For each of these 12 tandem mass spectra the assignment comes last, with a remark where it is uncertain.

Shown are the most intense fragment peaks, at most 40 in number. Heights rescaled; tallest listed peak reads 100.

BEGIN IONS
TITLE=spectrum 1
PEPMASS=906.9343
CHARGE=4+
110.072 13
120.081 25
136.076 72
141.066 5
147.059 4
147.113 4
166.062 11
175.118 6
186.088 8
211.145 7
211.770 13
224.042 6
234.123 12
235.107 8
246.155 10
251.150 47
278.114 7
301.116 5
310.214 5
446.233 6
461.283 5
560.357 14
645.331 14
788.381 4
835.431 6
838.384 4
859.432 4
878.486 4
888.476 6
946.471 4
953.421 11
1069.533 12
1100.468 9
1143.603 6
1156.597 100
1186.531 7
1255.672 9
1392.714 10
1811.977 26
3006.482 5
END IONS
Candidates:
- LHPLVC[+71.0371]TAYNADFDGDQMAVHVPLSAE[+14.0157]AQAEAR, 40%
- anything else, 60%
Marked peaks: y1 175.118 | y2 246.155 | y4 446.233 | y6 645.331 | y7 788.381 | y8 859.432 | y9 946.471 | y11 1156.597 | y12 1255.672 | y13 1392.714 | b2 251.150 | b4 461.283 | b5 560.357 | b9 1069.533 | b8-H2O 888.476 | int. NA 186.088 | int. PL 211.145 | int. AY 235.107 | int. YN 278.114 | int. NAD 301.116 | int. PLV 310.214 | imm. H 110.072 | imm. F 120.081 | imm. Y 136.076

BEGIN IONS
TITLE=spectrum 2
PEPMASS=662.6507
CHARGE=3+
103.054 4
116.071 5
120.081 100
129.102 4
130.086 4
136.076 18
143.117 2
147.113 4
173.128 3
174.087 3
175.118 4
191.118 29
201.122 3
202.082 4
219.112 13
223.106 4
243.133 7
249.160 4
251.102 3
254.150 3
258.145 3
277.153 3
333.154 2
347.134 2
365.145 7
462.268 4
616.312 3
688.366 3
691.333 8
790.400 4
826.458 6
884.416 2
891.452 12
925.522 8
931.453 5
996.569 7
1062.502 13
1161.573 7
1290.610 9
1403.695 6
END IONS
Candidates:
- FANSYLEVMNERE(+14.02)NQK, 50%
- FANSYLEVMNER(+14.02)ENQK, 35%
- FANSYLEVMNE(+14.02)RENQK, 5%
Localization is not certain.
Marked peaks for the first candidate: y1 147.113 | y5 688.366 | y7 931.453 | y8 1062.502 | y9 1161.573 | y10 1290.610 | y11 1403.695 | y14²⁺ 884.416 | b2 219.112 | b3 333.154 | y1-H2O 129.102 | y1-NH3 130.086 | y2-NH3 258.145 | a2 191.118 | int. NS-CO 174.087 | int. NS 202.082 | int. SY-CO 223.106 | int. LE 243.133 | int. YL-CO 249.160 | int. SY 251.102 | int. YL 277.153 | int. NSY-H2O 347.134 | int. NSY 365.145 | imm. F 120.081 | imm. Y 136.076

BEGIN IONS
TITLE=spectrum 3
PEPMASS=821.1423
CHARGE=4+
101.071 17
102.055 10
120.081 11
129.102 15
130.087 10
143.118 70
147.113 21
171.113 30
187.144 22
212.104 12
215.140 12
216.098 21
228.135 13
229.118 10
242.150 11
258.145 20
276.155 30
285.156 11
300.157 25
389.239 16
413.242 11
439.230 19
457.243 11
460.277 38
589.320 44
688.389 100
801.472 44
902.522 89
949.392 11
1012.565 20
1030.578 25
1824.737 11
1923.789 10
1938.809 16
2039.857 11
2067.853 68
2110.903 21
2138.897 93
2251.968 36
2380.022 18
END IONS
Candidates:
- GLNTAVGDEGGFAPNLGSNEEALQTIVEAIEK and a calcium ion in place of two protons (+37.947 Da), position not fixed by the fragments, 40%
- anything else, 60%
Marked peaks: y1 147.113 | y2 276.155 | y3 389.239 | y4 460.277 | y5 589.320 | y6 688.389 | y7 801.472 | y8 902.522 | y9 1030.578 | b2 171.113 | b3 285.156 | b5 457.243 | b20 1938.809 | b21 2067.853 | b22 2138.897 | b23 2251.968 | b24 2380.022 | y1-H2O 129.102 | y1-NH3 130.087 | y2-H2O 258.145 | y9-H2O 1012.565 | b5-H2O 439.230 | a2 143.118 | a21 2039.857 | a22 2110.903 | int. TI-CO 187.144 | int. PN 212.104 | int. TI 215.140 | int. NT 216.098 | int. LN 228.135 | int. VE 229.118 | int. LQ 242.150 | int. VEA 300.157 | int. IVEA 413.242 | imm. Q 101.071 | imm. E 102.055 | imm. F 120.081

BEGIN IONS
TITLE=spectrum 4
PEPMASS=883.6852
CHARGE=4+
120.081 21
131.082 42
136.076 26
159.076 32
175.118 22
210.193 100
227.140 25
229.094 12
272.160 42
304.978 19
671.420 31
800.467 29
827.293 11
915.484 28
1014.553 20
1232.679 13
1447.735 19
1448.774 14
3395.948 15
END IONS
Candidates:
- SAIANAE(+14.02)HNYE(+14.02)MDANNLVVSQAFVDEGPTLKR, 15%
- SAIANAEHNYE(+14.02)MD(+14.02)ANNLVVSQAFVDEGPTLKR, 10%
- SAIANAE(+14.02)HNYEMD(+14.02)ANNLVVSQAFVDEGPTLKR, 10%
- anything else, 65%
Localization is not certain.
Marked peaks for the first candidate: y1 175.118 | y6 671.420 | y7 800.467 | y8 915.484 | y9 1014.553 | y11 1232.679 | y13 1447.735 | b2 159.076 | b3 272.160 | a2 131.082 | int. NN 229.094 | imm. F 120.081 | imm. Y 136.076

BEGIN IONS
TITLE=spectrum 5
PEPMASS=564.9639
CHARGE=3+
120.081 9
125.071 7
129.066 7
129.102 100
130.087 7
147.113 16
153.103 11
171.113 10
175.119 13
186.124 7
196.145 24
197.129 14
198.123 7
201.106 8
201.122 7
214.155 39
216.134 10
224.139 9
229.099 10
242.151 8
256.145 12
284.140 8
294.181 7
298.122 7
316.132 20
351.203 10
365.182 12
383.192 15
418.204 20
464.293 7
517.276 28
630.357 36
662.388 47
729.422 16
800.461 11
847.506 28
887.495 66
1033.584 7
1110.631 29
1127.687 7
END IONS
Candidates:
- KSPM(+31.99)SPWGKPTLGFK, 65%
- KSPMSPW(+31.99)GKPTLGFK, 15%
- anything else, 20%
Localization is not certain.
Marked peaks for the first candidate: y1 147.113 | y2 294.181 | y3 351.203 | y6 662.388 | y8 847.506 | y9 1033.584 | b2 216.134 | y1-H2O 129.102 | y1-NH3 130.087 | b2-H2O 198.123 | imm. F 120.081

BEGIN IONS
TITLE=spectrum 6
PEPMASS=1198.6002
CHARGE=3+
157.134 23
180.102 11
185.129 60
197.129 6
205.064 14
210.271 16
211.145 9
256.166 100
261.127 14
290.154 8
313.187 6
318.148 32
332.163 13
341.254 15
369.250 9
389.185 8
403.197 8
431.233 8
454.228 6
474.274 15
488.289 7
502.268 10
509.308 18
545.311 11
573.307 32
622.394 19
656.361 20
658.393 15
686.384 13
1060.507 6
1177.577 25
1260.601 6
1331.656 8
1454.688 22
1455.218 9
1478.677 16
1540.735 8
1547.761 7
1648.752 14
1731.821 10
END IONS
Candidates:
- LAALM(+15.99)GLPVTYVFTHDSIAVGEDGPTHEPVEQLA, 90%
Explained intensity: 78%
Order not shown by the fragments: L1-A2, M5-G6, P8-V20, G21-D23, G24-E28, P29-A34
Marked peaks: y6 656.361 | y11 1177.577 | y14 1478.677 | y27²⁺ 1454.688 | b2 185.129 | b3 256.166 | b4 369.250 | b6 573.307 | b7 686.384 | y3-H2O 313.187 | b6-CH4SO 509.308 | b7-CH4SO 622.394 | a2 157.134 | a4 341.254 | a6 545.311 | a7 658.393 | int. PV 197.129 | int. M(+15.99)G 205.064 | int. LP 211.145 | int. LM(+15.99) 261.127 | int. LM(+15.99)G 318.148 | int. ALM(+15.99) 332.163 | int. ALM(+15.99)G 389.185 | int. LM(+15.99)GL 431.233 | int. PVEQ 454.228

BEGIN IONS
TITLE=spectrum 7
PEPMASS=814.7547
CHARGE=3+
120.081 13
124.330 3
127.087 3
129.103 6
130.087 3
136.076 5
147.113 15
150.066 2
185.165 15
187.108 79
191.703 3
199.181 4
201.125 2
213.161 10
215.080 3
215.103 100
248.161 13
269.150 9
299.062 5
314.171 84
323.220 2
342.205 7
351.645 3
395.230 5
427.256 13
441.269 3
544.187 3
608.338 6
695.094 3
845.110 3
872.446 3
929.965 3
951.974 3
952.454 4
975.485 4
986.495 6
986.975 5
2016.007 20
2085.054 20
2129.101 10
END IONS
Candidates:
- DVVLLDVTPLSLGIETMGGVFTK plus a calcium ion in place of two protons (+37.947 Da), site not determined, 40%
- anything else, 60%
Marked peaks: y1 147.113 | y2 248.161 | y3 395.230 | y6 608.338 | y18²⁺ 951.974 | y19 2016.007 | y20 2129.101 | b2 215.103 | b3 314.171 | b4 427.256 | y1-H2O 129.103 | y1-NH3 130.087 | y9-NH3 952.454 | a2 187.108 | int. VL-CO 185.165 | int. VT 201.125 | int. VL 213.161 | imm. F 120.081

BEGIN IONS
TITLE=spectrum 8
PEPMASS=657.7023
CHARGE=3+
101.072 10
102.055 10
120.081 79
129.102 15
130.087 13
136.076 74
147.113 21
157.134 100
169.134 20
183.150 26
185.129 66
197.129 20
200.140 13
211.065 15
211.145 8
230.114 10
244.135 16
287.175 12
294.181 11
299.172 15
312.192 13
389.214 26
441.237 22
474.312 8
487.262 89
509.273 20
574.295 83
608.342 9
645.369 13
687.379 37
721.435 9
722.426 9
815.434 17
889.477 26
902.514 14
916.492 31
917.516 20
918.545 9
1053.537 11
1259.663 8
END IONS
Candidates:
- AILGFPITEITQLSPGASR, 90%
Explained intensity: 62%
Order not shown by the fragments: A1-I2, L3-I7, T8-I10, P15-R19
Marked peaks: y5 487.262 | y5²⁺ 244.135 | y6 574.295 | y7 687.379 | y8 815.434 | y9 916.492 | y12 1259.663 | b2 185.129 | a2 157.134 | int. PI-CO 183.150 | int. PI 211.145 | int. TQ 230.114 | int. PIT-H2O 294.181 | int. PIT 312.192 | int. PITE 441.237 | imm. Q 101.072 | imm. E 102.055 | imm. F 120.081

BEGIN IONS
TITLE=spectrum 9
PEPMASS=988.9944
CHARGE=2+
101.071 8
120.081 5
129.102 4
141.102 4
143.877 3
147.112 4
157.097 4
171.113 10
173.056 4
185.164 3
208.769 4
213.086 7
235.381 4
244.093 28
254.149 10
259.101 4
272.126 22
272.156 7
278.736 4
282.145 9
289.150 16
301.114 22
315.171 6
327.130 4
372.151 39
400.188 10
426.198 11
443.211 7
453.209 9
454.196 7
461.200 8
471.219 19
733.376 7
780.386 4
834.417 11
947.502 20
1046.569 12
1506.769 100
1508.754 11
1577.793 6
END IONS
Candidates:
- VGDQAPDFTVLTNSLEE(+14.02)K, 75%
- VGDQAPDFTVLTNSLE(+14.02)EK, 15%
Localization is not certain.
Marked peaks for the first candidate: y1 147.112 | y6 733.376 | y7 834.417 | y8 947.502 | y9 1046.569 | y13 1506.769 | y14 1577.793 | b2 157.097 | b3 272.126 | b5 471.219 | y2-H2O 272.156 | b5-H2O 453.209 | b5-NH3 454.196 | a2 129.102 | int. GD 173.056 | int. PD 213.086 | int. DQ 244.093 | int. GDQ 301.114 | int. GDQA 372.151 | int. PDFT 461.200 | imm. Q 101.071 | imm. F 120.081

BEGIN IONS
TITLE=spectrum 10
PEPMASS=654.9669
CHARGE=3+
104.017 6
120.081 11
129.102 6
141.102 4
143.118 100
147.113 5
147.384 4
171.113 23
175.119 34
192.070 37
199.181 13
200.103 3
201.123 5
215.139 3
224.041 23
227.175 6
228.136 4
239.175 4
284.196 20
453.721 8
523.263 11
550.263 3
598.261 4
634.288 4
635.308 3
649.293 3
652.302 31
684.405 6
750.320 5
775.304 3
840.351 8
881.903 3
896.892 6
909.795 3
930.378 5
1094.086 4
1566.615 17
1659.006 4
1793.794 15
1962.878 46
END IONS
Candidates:
- GIILSGGPNSVYDENSFR with a calcium ion in place of two protons (+37.947 Da); the site is not settled, 40%
- anything else, 60%
Marked peaks: y1 175.119 | y4 523.263 | y5 652.302 | y14 1566.615 | y15²⁺ 840.351 | y16²⁺ 896.892 | y16³⁺ 598.261 | b2 171.113 | b3 284.196 | y5-H2O 634.288 | a2 143.118 | precursor-NH3³⁺ 649.293 | precursor 1962.878 | int. II-CO 199.181 | int. LS 201.123 | int. II 227.175 | imm. F 120.081

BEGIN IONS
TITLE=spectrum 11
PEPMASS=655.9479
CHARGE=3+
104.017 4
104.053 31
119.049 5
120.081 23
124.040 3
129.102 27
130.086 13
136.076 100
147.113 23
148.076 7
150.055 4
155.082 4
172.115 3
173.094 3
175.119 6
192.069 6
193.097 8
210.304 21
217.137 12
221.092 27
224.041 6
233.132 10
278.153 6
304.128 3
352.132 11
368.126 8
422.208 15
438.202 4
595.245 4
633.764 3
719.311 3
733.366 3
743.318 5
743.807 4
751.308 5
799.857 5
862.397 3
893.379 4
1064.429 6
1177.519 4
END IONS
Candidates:
- YGM(+15.99)IYVDRDNEGN(+0.98)GSMK, 80%
- anything else, 20%
Marked peaks: y1 147.113 | y2 278.153 | y4 422.208 | y13²⁺ 743.318 | y14²⁺ 799.857 | b2 221.092 | b3 368.126 | y1-H2O 129.102 | y1-NH3 130.086 | y16-NH3²⁺ 893.379 | b3-CH4SO 304.128 | a2 193.097 | imm. M 104.053 | imm. Y 136.076

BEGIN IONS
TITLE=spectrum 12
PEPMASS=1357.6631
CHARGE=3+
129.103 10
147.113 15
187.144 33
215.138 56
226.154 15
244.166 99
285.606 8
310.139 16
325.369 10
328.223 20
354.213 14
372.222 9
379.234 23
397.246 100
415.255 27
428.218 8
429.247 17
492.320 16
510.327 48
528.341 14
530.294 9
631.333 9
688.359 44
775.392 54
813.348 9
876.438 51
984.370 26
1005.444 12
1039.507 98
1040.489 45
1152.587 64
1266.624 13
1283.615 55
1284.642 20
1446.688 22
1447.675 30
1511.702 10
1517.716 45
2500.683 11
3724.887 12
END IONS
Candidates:
- TILSLPLDENDEGNP(+15.99)ETAVTAENLAYMIYTSGTTGQPK picked at isotope +1, 70%
- TILSLP(+15.99)LDENDEGNPETAVTAENLAYMIYTSGTTGQPK picked at isotope +1, 25%
Localization is not certain.
Marked peaks for the first candidate: y1 147.113 | y2 244.166 | y3 372.222 | y4 429.247 | y5 530.294 | y6 631.333 | y7 688.359 | y8 775.392 | y9 876.438 | y10 1039.507 | y11 1152.587 | y12 1283.615 | y13 1446.688 | y14 1517.716 | b2 215.138 | b3 328.223 | b4 415.255 | b5 528.341 | b14 1511.702 | y1-H2O 129.103 | y2-H2O 226.154 | y3-H2O 354.213 | y12-NH3 1266.624 | b4-H2O 397.246 | b5-H2O 510.327 | a2 187.144

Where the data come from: The biological material was derived from Bacillus subtilis subsp. subtilis str. 168. Digestion of the proteins employed trypsin. The mass spectrometer used for acquisition was Q Exactive.